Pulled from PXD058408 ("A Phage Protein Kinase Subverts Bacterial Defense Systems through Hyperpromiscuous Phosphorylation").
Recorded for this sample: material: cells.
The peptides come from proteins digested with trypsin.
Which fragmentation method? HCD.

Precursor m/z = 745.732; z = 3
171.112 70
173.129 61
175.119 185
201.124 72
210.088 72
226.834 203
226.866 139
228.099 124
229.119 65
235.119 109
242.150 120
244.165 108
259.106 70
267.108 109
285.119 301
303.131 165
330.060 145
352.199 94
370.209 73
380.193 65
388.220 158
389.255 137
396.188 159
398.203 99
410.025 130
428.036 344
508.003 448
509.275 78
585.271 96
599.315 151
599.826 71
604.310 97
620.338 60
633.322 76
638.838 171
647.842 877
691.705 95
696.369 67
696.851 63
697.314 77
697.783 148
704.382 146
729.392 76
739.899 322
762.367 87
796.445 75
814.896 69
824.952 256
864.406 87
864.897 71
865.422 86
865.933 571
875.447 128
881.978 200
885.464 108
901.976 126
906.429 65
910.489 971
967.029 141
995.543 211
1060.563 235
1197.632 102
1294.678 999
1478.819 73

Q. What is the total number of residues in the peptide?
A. The peptide has 22 residues.

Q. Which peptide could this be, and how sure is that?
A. GSTGIGNGIAIPHGKLEEDTLR, firm, 99%

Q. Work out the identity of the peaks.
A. 171.112 [int(GI)] | 175.119 [y1] | 228.099 [b3-H2O] | 235.119 [int(PH)] | 242.150 [int(GIA)] | 285.119 [b4-H2O] | 303.131 [b4] | 389.255 [y3] | 398.203 [b5-H2O] | 599.315 [y10 2+] | 633.322 [y5] | 638.838 [y11-H2O 2+] | 647.842 [y11 2+] | 704.382 [y12 2+] | 739.899 [y13 2+] | 762.367 [y6] | 796.445 [y14 2+] | 824.952 [y15 2+] | 875.447 [y7] | 881.978 [y16 2+] | 901.976 [y17-NH3 2+] | 910.489 [y17 2+] | 967.029 [y18 2+] | 995.543 [y19 2+] | 1060.563 [y9] | 1197.632 [y10] | 1294.678 [y11]

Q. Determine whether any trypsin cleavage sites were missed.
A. 1 found, after K15.

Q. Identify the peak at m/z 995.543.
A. m/z 995.543 is assigned as y19 2+, that is, the last 19 residues (GIGNGIAIPHGKLEEDTLR), charge 2+.

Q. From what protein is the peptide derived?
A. Nitrogen regulatory protein (ptsN, P69829), residues 61 to 82.

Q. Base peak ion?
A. The ion y11 gives the peak at m/z 1294.678; it corresponds to the last 11 residues (PHGKLEEDTLR), charge 1+.